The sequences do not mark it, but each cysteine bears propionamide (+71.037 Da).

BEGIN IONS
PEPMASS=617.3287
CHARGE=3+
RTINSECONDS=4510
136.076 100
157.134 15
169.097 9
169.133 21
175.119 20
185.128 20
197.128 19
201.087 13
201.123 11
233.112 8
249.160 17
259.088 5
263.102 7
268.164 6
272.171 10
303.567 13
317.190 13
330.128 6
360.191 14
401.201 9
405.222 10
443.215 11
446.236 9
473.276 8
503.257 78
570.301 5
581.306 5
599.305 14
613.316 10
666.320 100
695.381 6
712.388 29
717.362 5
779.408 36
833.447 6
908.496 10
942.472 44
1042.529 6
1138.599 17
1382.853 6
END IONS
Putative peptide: LAEELGVPVYLYGEAAR
Confidence in the match: almost certain
Monoisotopic mass: 1848.9622 Da
Mass error: +1.1 ppm
Bond coverage: 11 of 16
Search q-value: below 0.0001
Taxon: Bos taurus
Neutral mass: 1848.964 Da
Fragment ions:
136.076 imm(Y)
157.134 a(2)
169.133 int VP-28
175.119 y(1)
185.128 b(2)
197.128 int VP
201.087 int AE
317.190 y(3)
330.128 int AEE
360.191 int PVY
443.215 b(4)
446.236 y(4)
473.276 int PVYL
503.257 y(5)
613.316 b(6)
666.320 y(6)
695.381 y(13)-18^2+
712.388 b(7)
779.408 y(7)
908.496 b(9)
942.472 y(8)
1138.599 y(10)

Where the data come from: The analysed material came from Bos taurus. Recorded for this sample: strain: German Holstein; material: kidney cortex and medulla; medium: total mixed ration, 15% crude protein. The digesting enzyme was trypsin. Run on Q Exactive HF.